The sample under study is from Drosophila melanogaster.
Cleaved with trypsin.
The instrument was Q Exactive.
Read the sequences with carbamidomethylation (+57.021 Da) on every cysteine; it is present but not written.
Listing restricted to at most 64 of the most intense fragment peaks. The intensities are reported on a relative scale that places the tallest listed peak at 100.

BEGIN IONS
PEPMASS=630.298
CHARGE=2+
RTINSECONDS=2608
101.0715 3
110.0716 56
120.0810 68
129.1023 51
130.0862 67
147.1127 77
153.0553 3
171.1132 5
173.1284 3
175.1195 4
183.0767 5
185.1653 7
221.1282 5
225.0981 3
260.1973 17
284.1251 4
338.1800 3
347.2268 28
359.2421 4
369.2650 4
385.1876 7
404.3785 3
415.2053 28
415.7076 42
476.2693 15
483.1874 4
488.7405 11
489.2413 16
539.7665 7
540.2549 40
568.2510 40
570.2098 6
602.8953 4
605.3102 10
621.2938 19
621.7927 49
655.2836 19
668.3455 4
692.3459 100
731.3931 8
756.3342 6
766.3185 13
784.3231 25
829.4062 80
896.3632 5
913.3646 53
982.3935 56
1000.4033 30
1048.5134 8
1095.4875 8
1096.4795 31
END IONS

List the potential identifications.
[-17.0265]-QATFHSEESIK
How sure: 0.99
Not ruled out: none

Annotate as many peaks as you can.
y1 = 147.1127 | y2 = 260.1973 | y3 = 347.2268 | y4 = 476.2693 | y5 = 605.3102 | y6 = 692.3459 | y7 = 829.4062 | y7²⁺ = 415.2053 | y8²⁺ = 488.7405 | b2 = 183.0767 | b3 = 284.1251 | b5 = 568.2510 | b6 = 655.2836 | b7 = 784.3231 | b8 = 913.3646 | b9 = 1000.4033 | y1-H2O = 129.1023 | y1-NH3 = 130.0862 | b7-H2O = 766.3185 | b9-H2O = 982.3935 | b10-H2O = 1095.4875 | a5 = 540.2549 | a7 = 756.3342 | prec-H2O²⁺ = 621.2938 | prec-NH3²⁺ = 621.7927 | internal HS = 225.0981 | imm(Q) = 101.0715 | imm(H) = 110.0716 | imm(F) = 120.0810

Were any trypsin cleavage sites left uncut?
Zero.

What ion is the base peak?
The peak at m/z 692.3459 is y6: the last 6 residues (SEESIK), charge 1+.

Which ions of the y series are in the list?
y1, y2, y3, y4, y5, y6, y7 and y8.